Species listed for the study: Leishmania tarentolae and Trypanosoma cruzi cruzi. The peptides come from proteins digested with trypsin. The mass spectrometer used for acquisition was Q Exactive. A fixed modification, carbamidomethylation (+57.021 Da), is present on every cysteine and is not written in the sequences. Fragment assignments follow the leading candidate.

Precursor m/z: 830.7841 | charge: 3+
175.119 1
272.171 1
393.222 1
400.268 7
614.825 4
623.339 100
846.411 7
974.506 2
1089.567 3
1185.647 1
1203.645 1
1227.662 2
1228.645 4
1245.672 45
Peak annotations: -
Assignment: not identified